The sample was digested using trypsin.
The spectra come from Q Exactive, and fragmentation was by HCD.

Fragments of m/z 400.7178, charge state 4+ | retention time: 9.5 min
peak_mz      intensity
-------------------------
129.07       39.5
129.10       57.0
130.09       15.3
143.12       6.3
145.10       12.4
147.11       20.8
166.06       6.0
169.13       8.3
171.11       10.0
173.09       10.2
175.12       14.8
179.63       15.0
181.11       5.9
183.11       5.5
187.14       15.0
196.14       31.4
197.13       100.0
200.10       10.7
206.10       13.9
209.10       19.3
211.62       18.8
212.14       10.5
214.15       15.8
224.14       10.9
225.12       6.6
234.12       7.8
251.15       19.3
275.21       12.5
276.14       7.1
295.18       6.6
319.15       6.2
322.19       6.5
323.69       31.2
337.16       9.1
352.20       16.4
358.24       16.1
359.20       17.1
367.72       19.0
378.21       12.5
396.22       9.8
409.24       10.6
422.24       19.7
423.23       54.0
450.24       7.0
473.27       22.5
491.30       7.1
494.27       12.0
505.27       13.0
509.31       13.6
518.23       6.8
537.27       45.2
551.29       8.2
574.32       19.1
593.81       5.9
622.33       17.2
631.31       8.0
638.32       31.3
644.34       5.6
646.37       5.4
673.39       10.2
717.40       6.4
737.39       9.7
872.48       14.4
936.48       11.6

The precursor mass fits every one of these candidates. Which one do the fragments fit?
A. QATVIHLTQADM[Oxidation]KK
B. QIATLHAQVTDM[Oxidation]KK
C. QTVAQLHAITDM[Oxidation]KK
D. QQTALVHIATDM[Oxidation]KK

Pick B, QIATLHAQVTDM[Oxidation]KK.

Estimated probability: 99%
Ions assigned:
| m/z | ion |
|---|---|
| 129.10 | y1-H2O |
| 130.09 | y1-NH3 |
| 147.11 | y1 |
| 179.63 | y3-CH4SO²⁺ |
| 211.62 | y3²⁺ |
| 214.15 | a2 |
| 224.14 | b2-H2O |
| 225.12 | b2-NH3 |
| 275.21 | y2 |
| 295.18 | b3-H2O |
| 322.19 | internal-LHA |
| 323.69 | b6-H2O²⁺ |
| 337.16 | internal-HAQ |
| 352.20 | internal-TLH |
| 358.24 | y3-CH4SO |
| 359.20 | b7-H2O²⁺ |
| 422.24 | y3 |
| 423.23 | b8-H2O²⁺ |
| 450.24 | internal-LHAQ |
| 473.27 | y4-CH4SO |
| 509.31 | b5-H2O |
| 537.27 | y4 |
| 593.81 | y10²⁺ |
| 638.32 | y5 |
| 644.34 | y11²⁺ |
| 646.37 | b6-H2O |
| 673.39 | y6-CH4SO |
| 717.40 | b7-H2O |
| 737.39 | y6 |
| 872.48 | y8-CH4SO |
| 936.48 | y8 |